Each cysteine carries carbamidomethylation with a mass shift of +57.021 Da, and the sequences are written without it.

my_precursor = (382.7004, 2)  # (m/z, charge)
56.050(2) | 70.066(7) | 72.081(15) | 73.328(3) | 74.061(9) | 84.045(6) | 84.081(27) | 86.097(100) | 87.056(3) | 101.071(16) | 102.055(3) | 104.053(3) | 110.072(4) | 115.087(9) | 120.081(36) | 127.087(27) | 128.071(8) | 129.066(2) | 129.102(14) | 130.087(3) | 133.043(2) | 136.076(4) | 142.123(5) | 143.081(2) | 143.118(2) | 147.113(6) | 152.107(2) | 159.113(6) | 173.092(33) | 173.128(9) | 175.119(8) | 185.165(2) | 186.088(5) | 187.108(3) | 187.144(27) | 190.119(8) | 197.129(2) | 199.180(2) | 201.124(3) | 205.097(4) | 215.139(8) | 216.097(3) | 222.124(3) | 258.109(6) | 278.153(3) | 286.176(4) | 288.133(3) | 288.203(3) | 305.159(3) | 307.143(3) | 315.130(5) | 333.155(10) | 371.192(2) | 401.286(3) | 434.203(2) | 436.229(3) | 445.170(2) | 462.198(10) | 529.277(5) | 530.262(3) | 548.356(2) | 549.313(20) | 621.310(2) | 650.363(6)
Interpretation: [Carbamyl]-AAEFGVK
P(correct): 70%
Alternatives: n/a
Observed mass: 763.386 Da
Assigned peaks: imm V (72.081), imm E-H2O (84.045), imm K-NH3 (84.081), a_1 (87.056), imm E (102.055), imm F (120.081), y_1-H2O (129.102), y_1-NH3 (130.087), y_1 (147.113), b_2 (186.088), y_3-NH3 (286.176), b_3 (315.130), a_4 (434.203), b_4 (462.198)

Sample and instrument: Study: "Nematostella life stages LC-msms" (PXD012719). The sample comes from Nematostella vectensis. The digestion used trypsin. For these measurements the instrument was Q Exactive. Multiply charged fragments may be listed at their singly charged m/z, since the data were charge-deconvoluted.